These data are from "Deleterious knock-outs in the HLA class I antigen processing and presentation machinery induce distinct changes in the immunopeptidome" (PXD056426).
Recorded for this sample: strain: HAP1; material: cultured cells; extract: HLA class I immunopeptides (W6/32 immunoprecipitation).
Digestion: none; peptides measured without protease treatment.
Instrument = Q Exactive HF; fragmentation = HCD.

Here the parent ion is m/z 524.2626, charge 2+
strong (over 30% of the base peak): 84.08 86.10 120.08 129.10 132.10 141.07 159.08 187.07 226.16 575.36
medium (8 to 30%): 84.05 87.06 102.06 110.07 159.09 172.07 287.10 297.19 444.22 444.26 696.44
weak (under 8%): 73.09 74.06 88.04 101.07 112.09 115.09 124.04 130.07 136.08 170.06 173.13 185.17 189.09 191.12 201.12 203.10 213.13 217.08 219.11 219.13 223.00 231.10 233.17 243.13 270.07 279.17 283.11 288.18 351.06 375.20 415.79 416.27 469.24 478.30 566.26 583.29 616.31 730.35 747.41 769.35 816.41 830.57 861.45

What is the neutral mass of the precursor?
Subtract 1.00728 from the m/z and multiply the result by 2: 1046.511 Da.

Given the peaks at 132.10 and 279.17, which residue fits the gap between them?
A residue mass of 147.07, that of phenylalanine (F), matches the observed gap of 147.07.

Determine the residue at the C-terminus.
Leucine or isoleucine, i.e. L/I.

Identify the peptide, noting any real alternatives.
1. GENGDPKAFL (99%)

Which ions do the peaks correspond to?
84.05 [imm(E-H2O)], 84.08 [imm(K-NH3)], 86.10 [imm(L/I)], 87.06 [imm(N)], 88.04 [imm(D)], 102.06 [imm(E)], 120.08 [imm(F)], 132.10 [y1+], 159.08 [a2+], 172.07 [int NG], 187.07 [b2+], 191.12 [int AF-CO], 219.11 [int AF], 226.16 [int PK], 279.17 [y2+], 283.11 [b3-H2O+], 287.10 [int NGD], 288.18 [y5++], 297.19 [int PKA], 444.26 [int PKAF], 478.30 [y4+], 575.36 [y5+], 747.41 [y7+], 769.35 [b8+], 861.45 [y8+]

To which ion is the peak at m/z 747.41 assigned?
mz=747.41; ion=y7+; description=the last 7 residues (GDPKAFL), charge 1+